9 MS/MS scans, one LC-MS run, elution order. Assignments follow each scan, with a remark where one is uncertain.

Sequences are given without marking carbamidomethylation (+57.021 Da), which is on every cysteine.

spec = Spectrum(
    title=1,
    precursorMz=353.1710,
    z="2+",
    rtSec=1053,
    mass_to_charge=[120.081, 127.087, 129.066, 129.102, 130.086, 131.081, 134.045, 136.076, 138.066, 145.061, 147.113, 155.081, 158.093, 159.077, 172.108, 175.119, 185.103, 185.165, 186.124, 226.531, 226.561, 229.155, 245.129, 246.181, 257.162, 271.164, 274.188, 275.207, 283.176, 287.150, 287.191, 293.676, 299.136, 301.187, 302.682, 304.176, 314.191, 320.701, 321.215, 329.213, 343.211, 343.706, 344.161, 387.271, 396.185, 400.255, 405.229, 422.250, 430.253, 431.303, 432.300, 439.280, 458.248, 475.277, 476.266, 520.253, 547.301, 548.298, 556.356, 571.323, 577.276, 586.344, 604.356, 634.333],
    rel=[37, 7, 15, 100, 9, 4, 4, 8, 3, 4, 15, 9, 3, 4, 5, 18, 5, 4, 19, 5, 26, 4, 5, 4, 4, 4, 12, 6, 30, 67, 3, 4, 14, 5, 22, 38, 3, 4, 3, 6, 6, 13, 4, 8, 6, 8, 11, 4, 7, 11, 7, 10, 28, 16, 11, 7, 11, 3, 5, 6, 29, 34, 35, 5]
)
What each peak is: 175.119 y1 +R; 274.188 y2 +V; 405.229 y3 +M; 520.253 y4 +D; 577.276 y5 +G; 129.066 b2 +GA; 257.162 y2-NH3; 158.093 a3
Call: GAGDMVR
How sure: 80%
Alternatives: other (confidence 20%)

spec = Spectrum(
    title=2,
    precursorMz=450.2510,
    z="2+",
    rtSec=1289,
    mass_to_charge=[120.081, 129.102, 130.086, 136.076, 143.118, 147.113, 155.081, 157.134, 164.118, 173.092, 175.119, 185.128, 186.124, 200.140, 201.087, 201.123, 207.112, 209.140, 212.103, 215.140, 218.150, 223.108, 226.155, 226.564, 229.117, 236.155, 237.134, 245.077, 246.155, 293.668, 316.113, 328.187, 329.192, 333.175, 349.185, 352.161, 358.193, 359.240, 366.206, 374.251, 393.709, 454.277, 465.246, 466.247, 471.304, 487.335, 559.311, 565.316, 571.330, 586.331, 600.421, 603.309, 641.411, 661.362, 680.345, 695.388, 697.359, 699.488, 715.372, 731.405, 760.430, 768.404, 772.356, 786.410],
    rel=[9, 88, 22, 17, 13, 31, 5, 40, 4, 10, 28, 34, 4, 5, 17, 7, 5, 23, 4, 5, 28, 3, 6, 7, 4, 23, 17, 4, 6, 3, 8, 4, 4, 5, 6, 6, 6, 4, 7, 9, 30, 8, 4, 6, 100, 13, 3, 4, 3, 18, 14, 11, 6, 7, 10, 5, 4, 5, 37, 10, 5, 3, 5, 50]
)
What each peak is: 175.119 y1 +R; 246.155 y2 +A; 374.251 y3 +K; 471.304 y4 +P; 236.155 y4 2+; 586.331 y5 +D; 293.668 y5 2+; 715.372 y6 +E; 358.193 y6 2+; 786.410 y7 +A; 393.709 y7 2+; 185.128 b2 +IA; 454.277 y4-NH3; 697.359 y6-H2O; 349.185 y6-H2O 2+; 768.404 y7-H2O; 157.134 a2; 173.092 internal AE-CO; 200.140 internal KA; 201.087 internal AE; 226.155 internal PK; 245.077 internal ED; 316.113 internal AED
Call: IAEDPKAR
How sure: 99%
Alternatives: none
Modifications: none; Backbone bonds with an ion: 7 of 7; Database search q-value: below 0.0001; Organism: Fervidobacterium pennivorans; Cleavage: one end was not made by the enzyme

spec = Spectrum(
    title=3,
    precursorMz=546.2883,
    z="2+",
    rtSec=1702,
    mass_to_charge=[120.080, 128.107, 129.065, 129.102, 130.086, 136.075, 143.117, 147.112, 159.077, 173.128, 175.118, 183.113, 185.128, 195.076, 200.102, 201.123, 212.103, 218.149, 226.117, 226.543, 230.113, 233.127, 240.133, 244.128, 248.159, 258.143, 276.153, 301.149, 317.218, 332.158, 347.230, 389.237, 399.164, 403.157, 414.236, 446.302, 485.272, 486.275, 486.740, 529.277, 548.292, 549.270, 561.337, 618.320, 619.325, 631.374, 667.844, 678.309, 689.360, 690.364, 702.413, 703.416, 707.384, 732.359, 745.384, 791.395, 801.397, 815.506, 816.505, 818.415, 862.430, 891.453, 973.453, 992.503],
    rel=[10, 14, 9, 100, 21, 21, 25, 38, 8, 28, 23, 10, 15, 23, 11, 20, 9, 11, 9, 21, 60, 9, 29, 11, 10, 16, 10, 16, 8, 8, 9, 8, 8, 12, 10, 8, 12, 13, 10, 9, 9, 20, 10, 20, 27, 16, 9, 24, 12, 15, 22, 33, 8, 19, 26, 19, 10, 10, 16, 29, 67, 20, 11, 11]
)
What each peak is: 147.112 y1 +K; 248.159 y2 +T; 347.230 y3 +V; 446.302 y4 +V; 891.453 y8; 992.503 y9 +T; 201.123 b2 +VT; 258.143 b3 +G; 129.102 y1-H2O; 130.086 y1-NH3; 745.384 y6-H2O; 183.113 b2-H2O; 240.133 b3-H2O; 173.128 a2; 212.103 internal TGA-H2O; 230.113 internal TGA
Call: VTGAW[Oxidation]DVVTK
How sure: 70%
Alternatives: other (confidence 30%)

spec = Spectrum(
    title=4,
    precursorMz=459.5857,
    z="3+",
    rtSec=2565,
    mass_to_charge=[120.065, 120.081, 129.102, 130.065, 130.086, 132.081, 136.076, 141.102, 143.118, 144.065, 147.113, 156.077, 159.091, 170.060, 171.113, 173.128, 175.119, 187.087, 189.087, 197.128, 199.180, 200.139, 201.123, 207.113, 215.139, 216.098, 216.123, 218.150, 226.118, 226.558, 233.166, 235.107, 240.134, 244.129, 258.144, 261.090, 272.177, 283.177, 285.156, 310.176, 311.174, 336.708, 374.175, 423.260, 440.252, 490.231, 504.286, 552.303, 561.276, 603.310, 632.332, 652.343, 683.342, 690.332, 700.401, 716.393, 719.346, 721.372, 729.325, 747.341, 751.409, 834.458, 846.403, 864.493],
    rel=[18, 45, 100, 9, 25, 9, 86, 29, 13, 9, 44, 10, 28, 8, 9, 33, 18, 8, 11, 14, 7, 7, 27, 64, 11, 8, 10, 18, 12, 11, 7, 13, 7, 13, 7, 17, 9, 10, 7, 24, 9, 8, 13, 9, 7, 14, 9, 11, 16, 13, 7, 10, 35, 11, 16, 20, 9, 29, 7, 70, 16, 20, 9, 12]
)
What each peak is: 147.113 y1 +K; 218.150 y2 +A; 721.372 y7; 834.458 y8 +I; 632.332 y11 2+ +WDK; 129.102 y1-H2O; 130.086 y1-NH3; 200.139 y2-H2O; 201.123 y2-NH3; 272.177 a2; 159.091 immonium W
Call: LWDKISSETVAK
How sure: 90%
Alternatives: none
Modifications: none; Backbone bonds with an ion: 5 of 11; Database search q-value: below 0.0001; Organism: Fervidobacterium pennivorans; Cleavage: one end was not made by the enzyme

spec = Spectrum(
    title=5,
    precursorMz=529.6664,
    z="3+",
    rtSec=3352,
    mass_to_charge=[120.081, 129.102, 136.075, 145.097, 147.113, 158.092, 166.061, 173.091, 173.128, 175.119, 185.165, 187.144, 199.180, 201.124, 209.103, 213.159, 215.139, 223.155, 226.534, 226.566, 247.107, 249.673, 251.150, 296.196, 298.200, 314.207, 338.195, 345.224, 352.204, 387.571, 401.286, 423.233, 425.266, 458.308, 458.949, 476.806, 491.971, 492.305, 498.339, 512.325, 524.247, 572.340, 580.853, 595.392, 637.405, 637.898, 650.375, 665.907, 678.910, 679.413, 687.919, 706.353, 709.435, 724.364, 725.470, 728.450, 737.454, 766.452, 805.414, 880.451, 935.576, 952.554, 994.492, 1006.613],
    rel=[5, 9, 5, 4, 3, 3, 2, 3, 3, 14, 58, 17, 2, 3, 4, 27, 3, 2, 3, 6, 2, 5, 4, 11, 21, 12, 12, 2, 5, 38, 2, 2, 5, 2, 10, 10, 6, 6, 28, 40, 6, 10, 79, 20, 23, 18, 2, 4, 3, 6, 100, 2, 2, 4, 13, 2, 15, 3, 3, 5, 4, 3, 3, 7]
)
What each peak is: 175.119 y1 +R; 345.224 y3 +IG; 458.308 y4 +L; 725.470 y7 +PGI; 476.806 y9 2+ +AR; 512.325 y10 2+ +A; 580.853 y11 2+ +H; 425.266 y12 3+ +I; 687.919 y13 2+ +T; 458.949 y13 3+; 737.454 y14 2+ +V; 491.971 y14 3+; 213.159 b2 +LV; 314.207 b3 +T; 158.092 y1-NH3; 935.576 y9-NH3; 1006.613 y10-NH3; 572.340 y11-NH3 2+; 678.910 y13-H2O 2+; 679.413 y13-NH3 2+; 728.450 y14-H2O 2+; 296.196 b3-H2O; 185.165 a2; 173.128 internal VT-CO; 187.144 internal TI-CO; 201.124 internal VT; 209.103 internal HA; 215.139 internal TI; 223.155 internal IH-CO; 251.150 internal IH; 423.233 internal TIHA; 492.305 y14 3+ M+1
Call: LVTIHAARPGILIGR
How sure: 99%
Alternatives: none
Modifications: none; Backbone bonds with an ion: 10 of 14; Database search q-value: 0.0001; Organism: Fervidobacterium pennivorans; Cleavage: one end was not made by the enzyme

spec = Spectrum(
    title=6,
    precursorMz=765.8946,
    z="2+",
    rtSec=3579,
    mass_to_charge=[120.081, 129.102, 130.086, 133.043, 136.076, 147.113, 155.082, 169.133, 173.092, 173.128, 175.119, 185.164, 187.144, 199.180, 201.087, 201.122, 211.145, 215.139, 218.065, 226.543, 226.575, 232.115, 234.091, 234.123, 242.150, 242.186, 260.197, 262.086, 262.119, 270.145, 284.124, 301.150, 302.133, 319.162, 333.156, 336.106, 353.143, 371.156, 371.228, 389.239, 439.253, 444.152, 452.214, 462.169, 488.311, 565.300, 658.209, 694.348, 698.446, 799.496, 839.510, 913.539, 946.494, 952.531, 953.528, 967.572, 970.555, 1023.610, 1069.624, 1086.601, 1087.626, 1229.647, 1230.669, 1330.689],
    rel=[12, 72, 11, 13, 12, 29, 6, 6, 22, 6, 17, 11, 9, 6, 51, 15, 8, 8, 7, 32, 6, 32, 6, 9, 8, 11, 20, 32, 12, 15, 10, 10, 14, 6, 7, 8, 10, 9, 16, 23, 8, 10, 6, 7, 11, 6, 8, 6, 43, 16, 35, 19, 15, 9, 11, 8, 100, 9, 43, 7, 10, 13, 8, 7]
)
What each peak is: 147.113 y1 +K; 260.197 y2 +L; 389.239 y3 +E; 488.311 y4 +V; 698.446 y6 +PL; 799.496 y7 +T; 913.539 y8 +N; 970.555 y9 +G; 1069.624 y10 +V; 1229.647 y11 +C; 1330.689 y12 +T; 201.087 b2 +AE; 302.133 b3 +T; 462.169 b4 +C; 129.102 y1-H2O; 130.086 y1-NH3; 242.186 y2-H2O; 371.228 y3-H2O; 952.531 y9-H2O; 953.528 y9-NH3; 284.124 b3-H2O; 444.152 b4-H2O; 173.092 a2; 211.145 internal PL; 234.091 internal TC-CO; 262.086 internal TC; 439.253 internal PLVE; 133.043 immonium C(cam)
Call: AETCVGNTPLVELK
How sure: 99%
Alternatives: none
Modifications: only the fixed ones; Backbone bonds with an ion: 11 of 13; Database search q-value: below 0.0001; Organism: Fervidobacterium pennivorans; Cleavage: one end was not made by the enzyme

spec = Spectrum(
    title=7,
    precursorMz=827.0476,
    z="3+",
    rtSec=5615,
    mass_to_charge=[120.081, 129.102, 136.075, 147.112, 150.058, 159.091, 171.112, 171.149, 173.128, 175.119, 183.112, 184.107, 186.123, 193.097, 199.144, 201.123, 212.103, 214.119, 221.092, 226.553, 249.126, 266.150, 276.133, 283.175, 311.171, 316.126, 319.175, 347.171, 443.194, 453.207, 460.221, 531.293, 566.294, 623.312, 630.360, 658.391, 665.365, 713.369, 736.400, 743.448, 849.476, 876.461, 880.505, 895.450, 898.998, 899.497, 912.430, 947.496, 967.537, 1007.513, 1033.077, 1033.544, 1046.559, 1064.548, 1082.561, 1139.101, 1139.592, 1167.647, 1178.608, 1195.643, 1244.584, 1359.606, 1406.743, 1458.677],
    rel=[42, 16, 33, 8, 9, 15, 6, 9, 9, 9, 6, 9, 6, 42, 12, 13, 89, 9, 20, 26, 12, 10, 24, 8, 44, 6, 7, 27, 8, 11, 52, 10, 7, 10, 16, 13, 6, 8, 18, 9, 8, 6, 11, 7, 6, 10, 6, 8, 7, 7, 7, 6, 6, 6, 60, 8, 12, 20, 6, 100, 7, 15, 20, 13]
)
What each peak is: 147.112 y1 +K; 895.450 y7; 1244.584 y10 +SFD; 1359.606 y11 +D; 1458.677 y12 +V; 221.092 b2 +GY; 129.102 y1-H2O; 193.097 a2; 120.081 immonium F; 136.075 immonium Y; 159.091 immonium W
Call: GYLDGSWEIVDSFDTQKDFEK
How sure: 90%
Alternatives: none
Modifications: none; Backbone bonds with an ion: 6 of 20; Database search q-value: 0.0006; Organism: Fervidobacterium pennivorans; Cleavage: one end was not made by the enzyme

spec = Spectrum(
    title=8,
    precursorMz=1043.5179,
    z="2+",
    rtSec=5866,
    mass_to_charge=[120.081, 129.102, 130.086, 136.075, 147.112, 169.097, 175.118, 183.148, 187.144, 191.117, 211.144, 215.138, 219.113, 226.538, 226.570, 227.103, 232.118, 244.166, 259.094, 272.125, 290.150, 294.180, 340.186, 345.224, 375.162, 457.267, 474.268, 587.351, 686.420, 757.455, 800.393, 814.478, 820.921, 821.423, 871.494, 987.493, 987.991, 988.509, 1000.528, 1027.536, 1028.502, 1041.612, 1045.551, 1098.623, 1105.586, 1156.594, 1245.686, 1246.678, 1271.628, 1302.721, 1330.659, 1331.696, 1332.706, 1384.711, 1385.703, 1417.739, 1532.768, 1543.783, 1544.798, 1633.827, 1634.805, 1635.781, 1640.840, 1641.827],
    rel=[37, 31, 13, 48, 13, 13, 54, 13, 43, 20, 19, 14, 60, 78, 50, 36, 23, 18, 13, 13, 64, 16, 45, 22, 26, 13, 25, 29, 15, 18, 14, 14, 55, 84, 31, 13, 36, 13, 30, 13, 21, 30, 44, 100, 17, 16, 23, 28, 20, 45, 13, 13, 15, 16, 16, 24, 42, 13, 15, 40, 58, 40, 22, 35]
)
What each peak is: 175.118 y1 +R; 345.224 y3 +VA; 474.268 y4 +E; 587.351 y5 +I; 686.420 y6 +V; 757.455 y7 +A; 871.494 y8 +N; 1041.612 y10 +GL; 1098.623 y11 +G; 1245.686 y12 +F; 1302.721 y13 +G; 1417.739 y14 +D; 1532.768 y15 +D; 1633.827 y16 +T; 219.113 b2 +AF; 290.150 b3 +A; 191.117 a2; 120.081 immonium F; 136.075 immonium Y
Call: AFAYTDDGFGGLNAVIEVAR
How sure: 99%
Alternatives: none
Modifications: none; Backbone bonds with an ion: 16 of 19; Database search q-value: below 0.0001; Organism: Fervidobacterium pennivorans; Cleavage: one end was not made by the enzyme

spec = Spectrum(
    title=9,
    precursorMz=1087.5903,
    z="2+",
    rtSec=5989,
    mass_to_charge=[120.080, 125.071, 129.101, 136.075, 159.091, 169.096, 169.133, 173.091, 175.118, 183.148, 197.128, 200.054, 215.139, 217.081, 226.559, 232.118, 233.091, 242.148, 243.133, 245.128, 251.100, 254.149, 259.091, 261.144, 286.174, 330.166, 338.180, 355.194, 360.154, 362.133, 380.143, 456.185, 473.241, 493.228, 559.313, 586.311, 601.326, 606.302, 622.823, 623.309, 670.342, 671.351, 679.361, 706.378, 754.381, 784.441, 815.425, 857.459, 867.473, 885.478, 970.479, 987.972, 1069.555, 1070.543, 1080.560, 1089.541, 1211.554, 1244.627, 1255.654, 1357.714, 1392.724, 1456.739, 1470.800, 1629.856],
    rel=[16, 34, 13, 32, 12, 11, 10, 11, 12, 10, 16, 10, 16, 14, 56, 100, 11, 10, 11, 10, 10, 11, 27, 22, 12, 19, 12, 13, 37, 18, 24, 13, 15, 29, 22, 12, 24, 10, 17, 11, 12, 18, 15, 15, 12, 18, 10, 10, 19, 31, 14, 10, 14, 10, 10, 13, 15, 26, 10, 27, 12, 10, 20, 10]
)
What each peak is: 261.144 y2 +LE; 338.180 b3 +ISH; 671.351 b6 +LGY; 784.441 b7 +L; 885.478 b8 +T; 1244.627 b11 +PFD; 622.823 b11 2+; 1357.714 b12 +I; 679.361 b12 2+; 1470.800 b13 +I; 243.133 y2-H2O; 867.473 b8-H2O; 286.174 internal ITA; 360.154 internal PFD; 473.241 internal PFDI; 120.080 immonium F; 136.075 immonium Y
Call: ISHLGYLTPFDIITGITALE
How sure: 90%
Alternatives: none
Modifications: none; Backbone bonds with an ion: 8 of 19; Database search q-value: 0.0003; Organism: Fervidobacterium pennivorans; Cleavage: one end was not made by the enzyme

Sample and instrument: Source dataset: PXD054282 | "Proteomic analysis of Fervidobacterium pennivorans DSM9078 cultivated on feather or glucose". The sample was prepared from Fervidobacterium pennivorans DSM 9078. Sample conditions: strain: DSM 9078; genome: CP003260. The peptides result from digestion with trypsin. Instrument for these spectra: Orbitrap Exploris 480.